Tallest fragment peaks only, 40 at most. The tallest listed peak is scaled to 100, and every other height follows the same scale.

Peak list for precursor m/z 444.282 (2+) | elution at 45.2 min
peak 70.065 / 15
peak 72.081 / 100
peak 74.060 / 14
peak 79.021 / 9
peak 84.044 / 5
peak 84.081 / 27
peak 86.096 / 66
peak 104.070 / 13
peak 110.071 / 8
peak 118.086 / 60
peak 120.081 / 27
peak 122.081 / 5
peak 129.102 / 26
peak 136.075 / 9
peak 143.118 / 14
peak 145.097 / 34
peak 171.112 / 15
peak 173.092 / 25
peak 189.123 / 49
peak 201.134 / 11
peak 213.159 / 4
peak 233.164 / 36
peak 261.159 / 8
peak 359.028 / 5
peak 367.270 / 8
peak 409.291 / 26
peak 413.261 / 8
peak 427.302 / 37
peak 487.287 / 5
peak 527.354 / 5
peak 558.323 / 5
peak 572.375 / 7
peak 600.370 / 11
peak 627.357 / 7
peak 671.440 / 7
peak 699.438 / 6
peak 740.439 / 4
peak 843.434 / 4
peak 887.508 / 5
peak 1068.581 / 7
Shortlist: {"TASKVIVAV": "99%"}
PTMs: none | Formula: C40H74N10O12 | Intensity explained: 58% | Bonds covered: 5 of 8 | From protein: Nuclear pore membrane glycoprotein 210 (NUP210, Q8TEM1) | Residues: 1573-1581 | Observed mass: 886.549 Da
Identified fragments:
Imm-V	72.081
a1	74.060
Imm-K-NH3	84.081
Imm-L/I	86.096
y1	118.086
a2	145.097
y2-H2O	171.112
b2	173.092
y2	189.123
int. VI	213.159
b5	487.287
a6	572.375
b6	600.370
a7	671.440
b7	699.438

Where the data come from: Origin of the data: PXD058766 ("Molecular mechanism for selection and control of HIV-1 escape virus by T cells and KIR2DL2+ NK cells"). Organisms in this study: Homo sapiens and Human immunodeficiency virus 1. The sample: strain: CD4.221-C*12:02; material: B lymphoblastoid cells; treatment: HIV-1 NL4-3 infection; genotype: virus wild type; time: 3 days post infection; extract: HLA class I peptides (W6/32 immunoprecipitation); fraction: odd fraction pool. No enzymatic digestion preceded the measurement of these peptides. Instrument = Q Exactive HF.